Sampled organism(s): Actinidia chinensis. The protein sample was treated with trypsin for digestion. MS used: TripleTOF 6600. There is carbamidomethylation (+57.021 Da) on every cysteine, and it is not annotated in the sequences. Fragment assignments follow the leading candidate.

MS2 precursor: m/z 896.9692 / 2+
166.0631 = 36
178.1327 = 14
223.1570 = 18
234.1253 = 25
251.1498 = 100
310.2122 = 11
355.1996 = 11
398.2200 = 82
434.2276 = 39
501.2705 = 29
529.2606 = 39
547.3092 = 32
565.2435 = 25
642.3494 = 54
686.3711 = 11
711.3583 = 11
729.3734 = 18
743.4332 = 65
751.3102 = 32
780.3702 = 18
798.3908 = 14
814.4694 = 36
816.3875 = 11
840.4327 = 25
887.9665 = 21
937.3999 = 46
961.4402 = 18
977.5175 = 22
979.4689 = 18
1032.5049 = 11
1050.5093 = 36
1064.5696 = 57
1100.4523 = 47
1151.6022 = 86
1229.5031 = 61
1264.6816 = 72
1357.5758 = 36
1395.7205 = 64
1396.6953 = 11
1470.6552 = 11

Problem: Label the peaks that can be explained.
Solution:
434.2276,y4
547.3092,y5
743.4332,y7
814.4694,y8
977.5175,y9
1064.5696,y10
1151.6022,y11
1264.6816,y12
1395.7205,y13
840.4327,y15^2
251.1498,b2
398.2200,b3
529.2606,b4
642.3494,b5
729.3734,b6
979.4689,b8
1050.5093,b9
711.3583,b6-H2O
798.3908,b7-H2O
1032.5049,b9-H2O
223.1570,a2
887.9665,precursor-H2O^2
310.2122,internal-PVI

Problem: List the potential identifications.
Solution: {"IHFMLSSYAPVISAEK": "99%"}

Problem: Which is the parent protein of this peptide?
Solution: Tubulin alpha chain (CEY00_Acc26113, A0A2R6PQM7), residues 274 to 289; the same sequence is also encoded elsewhere (other genes: 9).